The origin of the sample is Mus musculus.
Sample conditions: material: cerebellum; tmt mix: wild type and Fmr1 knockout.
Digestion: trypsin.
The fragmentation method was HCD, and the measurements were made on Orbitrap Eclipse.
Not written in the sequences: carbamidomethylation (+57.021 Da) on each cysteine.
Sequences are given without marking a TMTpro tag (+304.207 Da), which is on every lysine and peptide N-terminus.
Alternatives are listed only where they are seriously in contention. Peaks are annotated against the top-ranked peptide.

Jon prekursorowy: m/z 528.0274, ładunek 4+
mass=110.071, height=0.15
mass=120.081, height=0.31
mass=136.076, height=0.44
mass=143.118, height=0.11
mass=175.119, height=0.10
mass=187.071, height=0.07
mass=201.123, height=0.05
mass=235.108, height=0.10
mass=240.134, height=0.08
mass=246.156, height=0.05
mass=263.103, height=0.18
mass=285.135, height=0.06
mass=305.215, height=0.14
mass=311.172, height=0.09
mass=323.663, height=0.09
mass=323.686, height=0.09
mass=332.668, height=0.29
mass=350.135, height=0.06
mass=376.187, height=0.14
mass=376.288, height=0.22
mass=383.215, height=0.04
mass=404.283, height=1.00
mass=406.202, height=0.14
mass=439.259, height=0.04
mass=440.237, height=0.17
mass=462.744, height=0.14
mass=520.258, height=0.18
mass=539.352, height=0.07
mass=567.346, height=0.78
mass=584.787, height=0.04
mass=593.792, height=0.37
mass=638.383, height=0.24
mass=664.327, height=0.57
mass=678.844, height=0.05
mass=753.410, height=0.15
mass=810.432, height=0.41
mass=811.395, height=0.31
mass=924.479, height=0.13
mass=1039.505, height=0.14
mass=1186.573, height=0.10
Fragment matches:
| m/z | ion |
|---|---|
| 175.119 | y1 +R |
| 246.156 | y2 +A |
| 383.215 | y3 +H |
| 440.237 | y4 +G |
| 664.327 | y6 +HS |
| 332.668 | y6^2 |
| 811.395 | y7 +F |
| 406.202 | y7^2 |
| 924.479 | y8 +L |
| 462.744 | y8^2 |
| 1039.505 | y9 +D |
| 520.258 | y9^2 |
| 1186.573 | y10 +F |
| 593.792 | y10^2 |
| 678.844 | y12^2 +GI |
| 404.283 | b1 +V |
| 567.346 | b2 +Y |
| 638.383 | b3 +A |
| 753.410 | b4 +D |
| 810.432 | b5 +G |
| 323.663 | y6-18^2 |
| 584.787 | y10-18^2 |
| 376.288 | a1 |
| 539.352 | a2 |
| 187.071 | internal-AD |
| 235.108 | internal-YA |
| 263.103 | internal-FD |
| 285.135 | internal-FH |
| 350.135 | internal-YAD |
| 376.187 | internal-IFD |
| 110.071 | H immonium |
| 120.081 | F immonium |
| 136.076 | Y immonium |
| 305.215 | tag ion |
Top hit: VYADGIFDLFHSGHAR [0.99]
Theoretical neutral mass: 2108.0764 Da
Explained intensity: 94%
Bonds covered: 14 of 15
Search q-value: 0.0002
Observed mass: 2108.080 Da